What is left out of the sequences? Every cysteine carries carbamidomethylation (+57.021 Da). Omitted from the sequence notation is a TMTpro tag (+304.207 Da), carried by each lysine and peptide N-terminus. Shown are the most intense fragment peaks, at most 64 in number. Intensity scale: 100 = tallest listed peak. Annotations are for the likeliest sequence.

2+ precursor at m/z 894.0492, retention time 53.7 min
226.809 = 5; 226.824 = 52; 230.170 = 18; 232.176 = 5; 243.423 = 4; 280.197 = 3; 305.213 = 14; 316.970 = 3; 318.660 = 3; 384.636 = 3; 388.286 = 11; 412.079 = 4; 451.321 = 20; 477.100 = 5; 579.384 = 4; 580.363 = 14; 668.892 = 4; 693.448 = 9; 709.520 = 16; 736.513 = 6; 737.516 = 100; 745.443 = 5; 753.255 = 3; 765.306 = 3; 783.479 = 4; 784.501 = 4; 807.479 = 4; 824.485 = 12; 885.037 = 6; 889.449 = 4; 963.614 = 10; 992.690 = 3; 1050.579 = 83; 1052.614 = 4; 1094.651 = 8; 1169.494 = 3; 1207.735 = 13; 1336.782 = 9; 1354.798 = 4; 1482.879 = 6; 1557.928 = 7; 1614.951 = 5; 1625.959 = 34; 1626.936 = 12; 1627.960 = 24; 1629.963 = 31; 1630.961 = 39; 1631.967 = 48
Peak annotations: 451.321 is y1 +K, 580.363 is y2 +E, 693.448 is y3 +I, 824.485 is y4 +M, 1050.579 is y6 +PE, 737.516 is b1 +K, 963.614 is b3 +PE, 1094.651 is b4 +M, 1207.735 is b5 +I, 1336.782 is b6 +E, 668.892 is b6^2+, 709.520 is a1, 885.037 is p-18^2+, 305.213 is tag ion
Sequence: KPEMIEK
Confidence: almost certain
Other contenders: none
PTMs: only the fixed ones
Protein: Elongation factor Ts (tsf, P61331)
Location: 227-233
Organism: Bdellovibrio bacteriovorus
Observed mass: 1786.084 Da
Order not shown by the fragments: P2-E3

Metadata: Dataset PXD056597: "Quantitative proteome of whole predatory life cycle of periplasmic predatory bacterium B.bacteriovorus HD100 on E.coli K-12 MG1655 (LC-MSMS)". The sample was prepared from Bdellovibrio bacteriovorus HD100. Sample conditions: strain: HD100 and K-12 MG1655; material: cell pellet; genotype: wild type; medium: Ca/HEPES buffer. Proteins were subjected to digestion with trypsin. Data were collected on Orbitrap Fusion Lumos.